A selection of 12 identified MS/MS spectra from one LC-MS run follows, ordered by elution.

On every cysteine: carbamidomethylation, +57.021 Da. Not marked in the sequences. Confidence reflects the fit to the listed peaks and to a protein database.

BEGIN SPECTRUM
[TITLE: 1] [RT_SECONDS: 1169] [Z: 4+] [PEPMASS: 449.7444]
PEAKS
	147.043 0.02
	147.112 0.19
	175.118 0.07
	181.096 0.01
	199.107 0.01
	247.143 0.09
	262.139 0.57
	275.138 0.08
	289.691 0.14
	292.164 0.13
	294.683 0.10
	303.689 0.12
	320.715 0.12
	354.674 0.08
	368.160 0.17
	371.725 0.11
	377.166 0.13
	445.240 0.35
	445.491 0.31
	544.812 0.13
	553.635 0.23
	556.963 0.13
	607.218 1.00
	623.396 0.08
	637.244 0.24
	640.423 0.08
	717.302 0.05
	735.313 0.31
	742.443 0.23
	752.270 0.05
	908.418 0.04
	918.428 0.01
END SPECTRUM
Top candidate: HTRPTDAEFTPLVRR (90%)
PTMs: none; Measured neutral mass: 1794.948 Da
Fragment annotation: 175.118 y1; 320.715 y5++; 354.674 b6++; 445.240 precursor-H2O++++; 445.491 precursor-NH3++++; 544.812 y9++; 553.635 y14+++; 623.396 y5-NH3; 640.423 y5; 908.418 b8

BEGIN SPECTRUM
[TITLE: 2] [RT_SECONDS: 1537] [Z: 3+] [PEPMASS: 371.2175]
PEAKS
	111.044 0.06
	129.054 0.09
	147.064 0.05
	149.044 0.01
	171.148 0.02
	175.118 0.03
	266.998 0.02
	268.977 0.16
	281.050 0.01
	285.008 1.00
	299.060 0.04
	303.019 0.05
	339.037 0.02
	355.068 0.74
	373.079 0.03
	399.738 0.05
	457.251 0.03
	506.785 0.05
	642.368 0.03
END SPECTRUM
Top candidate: VVDRPAWIR (90%)
PTMs: none; Measured neutral mass: 1110.631 Da
Fragment annotation: 171.148 a2; 175.118 y1; 399.738 y6++; 457.251 y7++; 506.785 y8++; 642.368 y5

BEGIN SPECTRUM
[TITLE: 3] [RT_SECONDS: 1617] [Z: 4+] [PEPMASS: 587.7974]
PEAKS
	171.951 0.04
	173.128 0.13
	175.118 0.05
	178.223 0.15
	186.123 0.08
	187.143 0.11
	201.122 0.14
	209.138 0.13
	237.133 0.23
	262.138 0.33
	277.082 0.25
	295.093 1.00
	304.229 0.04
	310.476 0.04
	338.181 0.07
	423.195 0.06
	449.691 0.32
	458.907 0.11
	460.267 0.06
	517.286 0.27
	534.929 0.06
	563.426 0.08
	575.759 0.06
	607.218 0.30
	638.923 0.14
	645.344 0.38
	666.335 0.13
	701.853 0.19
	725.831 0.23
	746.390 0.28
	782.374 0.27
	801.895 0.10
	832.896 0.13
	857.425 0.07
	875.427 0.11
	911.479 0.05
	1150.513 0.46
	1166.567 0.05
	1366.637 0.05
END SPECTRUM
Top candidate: HVADTLEKHTGAAAAETGAGWVR (90%)
PTMs: none; Measured neutral mass: 2347.160 Da
Fragment annotation: 175.118 y1; 209.138 a2; 237.133 b2; 423.195 b4; 460.267 y3; 517.286 y4; 534.929 b16+++; 645.344 y6; 666.335 b13++; 701.853 b14++; 746.390 y7; 801.895 b16++; 857.425 y8-H2O; 875.427 y8

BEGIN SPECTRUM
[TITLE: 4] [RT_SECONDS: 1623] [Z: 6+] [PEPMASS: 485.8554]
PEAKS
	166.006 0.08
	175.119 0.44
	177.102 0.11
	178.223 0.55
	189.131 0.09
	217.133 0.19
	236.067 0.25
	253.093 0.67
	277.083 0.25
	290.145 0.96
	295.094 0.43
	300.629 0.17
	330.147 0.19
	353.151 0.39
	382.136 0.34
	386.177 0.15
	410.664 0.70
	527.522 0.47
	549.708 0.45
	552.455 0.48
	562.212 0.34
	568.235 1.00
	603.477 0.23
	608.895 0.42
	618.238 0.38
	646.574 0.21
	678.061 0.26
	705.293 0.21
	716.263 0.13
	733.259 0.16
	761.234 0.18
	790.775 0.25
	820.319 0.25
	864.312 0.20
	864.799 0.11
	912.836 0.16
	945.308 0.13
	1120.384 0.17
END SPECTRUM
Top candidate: NRDDGFDHEPFDDDHYDDHYDDR (99%)
PTMs: none; Measured neutral mass: 2909.089 Da
Fragment annotation: 175.119 y1; 253.093 internal DH; 290.145 y2; 353.151 b6++; 382.136 internal DHE; 386.177 b3; 410.664 b7++; 527.522 y12+++; 549.708 y8++; 568.235 y4; 608.895 y14+++; 618.238 y9++; 705.293 b6; 733.259 y11++; 790.775 y12++; 820.319 b7; 864.312 y13++; 912.836 y14++

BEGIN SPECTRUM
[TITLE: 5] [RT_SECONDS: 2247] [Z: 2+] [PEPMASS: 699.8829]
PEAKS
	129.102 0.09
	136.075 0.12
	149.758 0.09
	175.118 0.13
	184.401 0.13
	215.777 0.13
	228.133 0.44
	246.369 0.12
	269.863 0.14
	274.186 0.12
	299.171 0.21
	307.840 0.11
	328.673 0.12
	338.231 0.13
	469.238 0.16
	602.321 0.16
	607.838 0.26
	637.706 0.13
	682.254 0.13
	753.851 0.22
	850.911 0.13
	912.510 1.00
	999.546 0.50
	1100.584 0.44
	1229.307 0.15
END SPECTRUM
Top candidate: AGVATSPAEVIEVR (90%)
PTMs: none; Measured neutral mass: 1397.751 Da
Fragment annotation: 175.118 y1; 228.133 b3; 274.186 y2; 299.171 b4; 469.238 b6-H2O; 912.510 y8; 999.546 y9; 1100.584 y10

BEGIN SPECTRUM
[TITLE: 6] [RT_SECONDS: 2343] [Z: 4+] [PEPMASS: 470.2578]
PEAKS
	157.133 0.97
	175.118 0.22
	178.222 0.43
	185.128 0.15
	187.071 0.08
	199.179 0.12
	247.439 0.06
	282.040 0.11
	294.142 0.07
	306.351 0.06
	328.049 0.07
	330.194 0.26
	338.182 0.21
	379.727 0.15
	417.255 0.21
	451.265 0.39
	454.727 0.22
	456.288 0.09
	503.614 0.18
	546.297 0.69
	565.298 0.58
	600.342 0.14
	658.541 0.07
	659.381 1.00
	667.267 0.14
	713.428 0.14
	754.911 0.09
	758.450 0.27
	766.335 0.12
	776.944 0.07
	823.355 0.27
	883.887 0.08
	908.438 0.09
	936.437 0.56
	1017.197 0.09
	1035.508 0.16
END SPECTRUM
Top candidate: AIGEDDHLVGLVLENKR (90%)
PTMs: none; Measured neutral mass: 1877.002 Da
Fragment annotation: 157.133 a2; 175.118 y1; 185.128 b2; 187.071 internal GE; 330.194 y5++; 379.727 y6++; 417.255 y3; 546.297 y4; 565.298 y15+++; 659.381 y5; 758.450 y6

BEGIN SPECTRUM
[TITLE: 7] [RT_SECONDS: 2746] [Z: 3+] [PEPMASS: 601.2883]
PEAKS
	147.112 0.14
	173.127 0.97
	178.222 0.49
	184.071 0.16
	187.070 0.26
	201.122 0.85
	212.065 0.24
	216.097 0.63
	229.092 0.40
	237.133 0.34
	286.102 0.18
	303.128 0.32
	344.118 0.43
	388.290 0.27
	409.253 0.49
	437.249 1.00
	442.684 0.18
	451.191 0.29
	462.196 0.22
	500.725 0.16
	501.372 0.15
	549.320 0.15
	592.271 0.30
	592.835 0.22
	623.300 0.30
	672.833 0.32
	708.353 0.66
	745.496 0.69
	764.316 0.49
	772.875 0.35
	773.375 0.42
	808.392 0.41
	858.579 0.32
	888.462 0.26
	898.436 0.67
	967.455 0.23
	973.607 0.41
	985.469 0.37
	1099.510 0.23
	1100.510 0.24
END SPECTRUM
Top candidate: DAAEAVAFYRGEFAER (90%)
PTMs: none; Measured neutral mass: 1800.843 Da
Fragment annotation: 187.070 b2; 623.300 y10++; 672.833 y11++; 708.353 y12++; 772.875 y13++; 773.375 y13++ iso1; 808.392 y14++

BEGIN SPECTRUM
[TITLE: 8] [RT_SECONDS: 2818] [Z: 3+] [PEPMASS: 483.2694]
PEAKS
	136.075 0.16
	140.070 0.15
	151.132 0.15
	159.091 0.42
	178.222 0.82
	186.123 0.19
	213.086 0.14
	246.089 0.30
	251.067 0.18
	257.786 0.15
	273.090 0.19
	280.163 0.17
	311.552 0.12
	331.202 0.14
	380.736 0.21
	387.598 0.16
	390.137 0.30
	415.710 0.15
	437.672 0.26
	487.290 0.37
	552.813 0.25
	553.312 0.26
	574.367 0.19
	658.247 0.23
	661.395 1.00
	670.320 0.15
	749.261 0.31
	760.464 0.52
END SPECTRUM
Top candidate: ETLMNVVSGLTKR (90%)
PTMs: none; Measured neutral mass: 1446.786 Da
Fragment annotation: 213.086 b2-H2O; 331.202 y6++; 380.736 y7++; 487.290 y9++; 552.813 y10++; 553.312 y10++ iso1; 574.367 y5; 661.395 y6; 670.320 b6-H2O; 760.464 y7

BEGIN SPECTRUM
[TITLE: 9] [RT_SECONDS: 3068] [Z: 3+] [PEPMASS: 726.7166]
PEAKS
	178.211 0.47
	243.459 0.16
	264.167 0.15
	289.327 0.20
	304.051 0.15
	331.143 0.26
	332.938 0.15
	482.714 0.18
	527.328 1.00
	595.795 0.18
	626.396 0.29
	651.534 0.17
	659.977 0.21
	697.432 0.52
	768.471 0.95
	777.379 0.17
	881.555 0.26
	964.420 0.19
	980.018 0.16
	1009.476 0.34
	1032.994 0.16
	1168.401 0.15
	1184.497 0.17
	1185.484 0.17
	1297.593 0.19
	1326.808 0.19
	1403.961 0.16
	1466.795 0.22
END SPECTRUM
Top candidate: GYPMVASHDPEIIAAVPALAR (90%)
PTMs: none; Measured neutral mass: 2177.128 Da
Fragment annotation: 264.167 y5++; 527.328 y5; 626.396 y6; 697.432 y7; 768.471 y8; 881.555 y9; 1184.497 b11; 1297.593 b12

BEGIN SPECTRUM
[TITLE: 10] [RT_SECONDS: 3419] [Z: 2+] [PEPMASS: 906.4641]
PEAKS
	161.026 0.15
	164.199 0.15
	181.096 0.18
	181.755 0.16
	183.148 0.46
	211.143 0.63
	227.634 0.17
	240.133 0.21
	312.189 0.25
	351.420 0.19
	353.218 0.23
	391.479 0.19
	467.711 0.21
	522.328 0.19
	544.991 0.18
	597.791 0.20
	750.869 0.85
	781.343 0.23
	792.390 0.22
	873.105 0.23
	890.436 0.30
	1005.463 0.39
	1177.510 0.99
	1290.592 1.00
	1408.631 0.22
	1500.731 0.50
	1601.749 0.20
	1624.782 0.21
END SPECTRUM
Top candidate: LPTPILGDDMAAEIAER (90%)
PTMs: none; Measured neutral mass: 1810.914 Da
Fragment annotation: 183.148 a2; 211.143 b2; 312.189 b3; 522.328 b5; 750.869 y14++; 792.390 y15-H2O++; 890.436 y8; 1005.463 y9; 1177.510 y11; 1290.592 y12; 1500.731 y14

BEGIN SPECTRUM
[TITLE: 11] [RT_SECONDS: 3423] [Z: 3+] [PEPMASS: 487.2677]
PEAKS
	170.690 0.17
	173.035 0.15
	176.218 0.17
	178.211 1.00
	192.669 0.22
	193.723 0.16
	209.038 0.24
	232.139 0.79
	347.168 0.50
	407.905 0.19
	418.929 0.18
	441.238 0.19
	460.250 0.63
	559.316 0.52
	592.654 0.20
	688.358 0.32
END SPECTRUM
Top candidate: AFGQAIALEVIDGR (90%)
PTMs: none; Measured neutral mass: 1458.781 Da
Fragment annotation: 232.139 y2; 347.168 y3; 460.250 y4; 559.316 y5; 688.358 y6

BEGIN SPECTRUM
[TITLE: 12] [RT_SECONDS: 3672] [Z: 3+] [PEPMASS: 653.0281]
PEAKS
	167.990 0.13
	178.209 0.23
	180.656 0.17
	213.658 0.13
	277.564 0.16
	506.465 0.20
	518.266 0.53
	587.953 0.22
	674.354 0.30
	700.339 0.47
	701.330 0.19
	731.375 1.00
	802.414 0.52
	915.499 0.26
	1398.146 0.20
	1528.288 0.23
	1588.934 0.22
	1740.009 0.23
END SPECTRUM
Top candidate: AATDLGVSTLLIAGGVAANSR (90%)
PTMs: none; Measured neutral mass: 1956.062 Da
Fragment annotation: 518.266 y5; 674.354 y7; 731.375 y8; 802.414 y9; 915.499 y10

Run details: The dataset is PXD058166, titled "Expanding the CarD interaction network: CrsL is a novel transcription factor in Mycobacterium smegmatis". Taxon: Mycolicibacterium smegmatis. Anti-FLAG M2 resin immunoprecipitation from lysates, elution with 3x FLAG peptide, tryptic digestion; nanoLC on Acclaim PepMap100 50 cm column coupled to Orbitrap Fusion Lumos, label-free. Recorded for this sample: material: cells; genotype: CarD-FLAG; treatment: anhydrotetracycline induction; dose: 1 ng/mL anhydrotetracycline; time: stationary phase (24 h); medium: Middlebrook 7H9 with 0.2% glycerol and 0.05% Tween 80; extract: anti-FLAG immunoprecipitation eluate. The digestion used trypsin. The spectra come from Orbitrap Fusion Lumos, and fragmentation was by HCD.